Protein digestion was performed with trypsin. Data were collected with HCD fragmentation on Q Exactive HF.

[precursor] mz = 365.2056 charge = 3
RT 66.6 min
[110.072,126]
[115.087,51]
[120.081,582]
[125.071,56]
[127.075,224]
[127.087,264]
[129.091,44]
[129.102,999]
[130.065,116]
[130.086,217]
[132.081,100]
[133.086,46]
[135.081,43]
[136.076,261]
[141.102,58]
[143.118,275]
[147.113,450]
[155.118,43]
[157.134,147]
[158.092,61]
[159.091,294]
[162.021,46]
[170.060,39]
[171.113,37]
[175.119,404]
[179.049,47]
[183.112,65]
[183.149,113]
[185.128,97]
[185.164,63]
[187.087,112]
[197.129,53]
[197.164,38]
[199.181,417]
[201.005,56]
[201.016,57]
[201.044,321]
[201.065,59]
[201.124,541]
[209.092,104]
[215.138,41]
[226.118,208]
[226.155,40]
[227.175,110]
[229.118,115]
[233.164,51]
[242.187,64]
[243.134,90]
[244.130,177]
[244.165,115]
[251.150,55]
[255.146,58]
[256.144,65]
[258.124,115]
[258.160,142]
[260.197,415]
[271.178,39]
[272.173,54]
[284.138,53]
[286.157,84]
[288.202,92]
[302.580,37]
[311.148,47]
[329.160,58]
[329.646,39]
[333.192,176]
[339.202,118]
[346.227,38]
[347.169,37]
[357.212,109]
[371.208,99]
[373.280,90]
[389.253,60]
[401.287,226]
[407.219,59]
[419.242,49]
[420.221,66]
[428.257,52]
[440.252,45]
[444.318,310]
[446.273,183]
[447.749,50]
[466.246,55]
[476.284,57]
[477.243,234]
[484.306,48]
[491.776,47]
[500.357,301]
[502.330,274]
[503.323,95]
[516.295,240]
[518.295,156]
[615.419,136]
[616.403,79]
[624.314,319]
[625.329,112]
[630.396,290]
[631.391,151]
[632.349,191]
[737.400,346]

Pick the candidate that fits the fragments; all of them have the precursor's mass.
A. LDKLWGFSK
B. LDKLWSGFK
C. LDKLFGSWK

Candidate C, LDKLFGSWK.

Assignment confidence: 99%
Peak assignments: y1 at 147.113; y2 at 333.192; y3 at 420.221; y4 at 477.243; y5 at 624.314; y6 at 737.400; b2 at 229.118; b3 at 357.212; y1-H2O at 129.102; y1-NH3 at 130.086; b3-H2O at 339.202; a2 at 201.124; int. KLF at 389.253; int. KLFG at 446.273; immonium F at 120.081; immonium W at 159.091